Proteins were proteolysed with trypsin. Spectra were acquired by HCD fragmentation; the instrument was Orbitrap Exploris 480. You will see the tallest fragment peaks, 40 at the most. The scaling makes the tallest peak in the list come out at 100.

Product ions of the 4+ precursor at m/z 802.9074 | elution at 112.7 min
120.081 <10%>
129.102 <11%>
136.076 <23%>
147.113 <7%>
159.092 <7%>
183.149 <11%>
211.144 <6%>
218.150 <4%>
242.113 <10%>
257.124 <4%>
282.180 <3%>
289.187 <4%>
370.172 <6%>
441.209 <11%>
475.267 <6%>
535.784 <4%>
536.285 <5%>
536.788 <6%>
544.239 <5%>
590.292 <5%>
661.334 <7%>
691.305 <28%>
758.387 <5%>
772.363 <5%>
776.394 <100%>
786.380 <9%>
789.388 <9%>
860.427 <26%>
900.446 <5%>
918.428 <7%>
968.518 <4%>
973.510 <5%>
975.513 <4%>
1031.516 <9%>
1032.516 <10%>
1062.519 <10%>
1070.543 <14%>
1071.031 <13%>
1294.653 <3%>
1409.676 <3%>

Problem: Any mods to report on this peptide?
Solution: Yes. Modification entry: acetylation on the N-terminus.

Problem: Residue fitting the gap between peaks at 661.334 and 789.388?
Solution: A gap of 128.054 fits glutamine (Q), residue mass 128.059.

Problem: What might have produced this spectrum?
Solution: (+42.01)-AQQAADKYLYVDKNFINNPLAQADWAAK
Assignment confidence: 0.99

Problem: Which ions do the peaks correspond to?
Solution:
ion	m/z
y1	147.113
y2	218.150
y3	289.187
y4	475.267
y5	590.292
y6	661.334
y7	789.388
y8	860.427
y9	973.510
y10^2	535.784
y27^3	1032.516
b2	242.113
b3	370.172
b4	441.209
b8	918.428
b9	1031.516
y1-H2O	129.102
y7-NH3	772.363
PL-CO internal	183.149
PL internal	211.144
QQ internal	257.124
PLA internal	282.180
F immonium	120.081
Y immonium	136.076
W immonium	159.092
y10^2 isotope	536.285
y10^2 2nd isotope	536.788

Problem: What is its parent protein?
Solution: Myosin-9 (MYH9, P35579), residues 2 to 29.

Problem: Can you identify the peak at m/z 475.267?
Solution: The ion y4 accounts for m/z 475.267: the last 4 residues (WAAK), charge 1+.